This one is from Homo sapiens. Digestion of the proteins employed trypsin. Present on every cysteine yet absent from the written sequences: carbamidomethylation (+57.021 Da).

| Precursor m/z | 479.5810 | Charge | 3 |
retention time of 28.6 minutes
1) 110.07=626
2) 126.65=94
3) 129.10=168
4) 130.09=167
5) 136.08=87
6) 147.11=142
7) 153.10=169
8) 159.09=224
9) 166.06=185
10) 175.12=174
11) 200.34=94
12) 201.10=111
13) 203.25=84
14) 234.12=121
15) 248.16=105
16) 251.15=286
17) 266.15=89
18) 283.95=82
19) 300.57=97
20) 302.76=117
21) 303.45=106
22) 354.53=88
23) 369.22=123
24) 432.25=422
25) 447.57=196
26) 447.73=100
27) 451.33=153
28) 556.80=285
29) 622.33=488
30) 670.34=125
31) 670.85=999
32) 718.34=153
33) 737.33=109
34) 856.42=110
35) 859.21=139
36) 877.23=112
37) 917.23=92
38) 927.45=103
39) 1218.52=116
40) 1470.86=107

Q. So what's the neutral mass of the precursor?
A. Neutral mass = 3 × (m/z − 1.00728) = 1435.721 Da.

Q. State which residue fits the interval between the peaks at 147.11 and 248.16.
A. A gap of 101.05 fits threonine (T), residue mass 101.05.

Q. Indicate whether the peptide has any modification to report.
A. No reportable modification.

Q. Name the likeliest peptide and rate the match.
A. {"IHSTAAWTHPSTK": "almost certain, 99%"}

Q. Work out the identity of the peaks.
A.
ion	m/z
imm(H)	110.07
y1-H2O	129.10
y1-NH3	130.09
y1	147.11
y3-H2O++	159.09
y2	248.16
b2	251.15
y4	432.25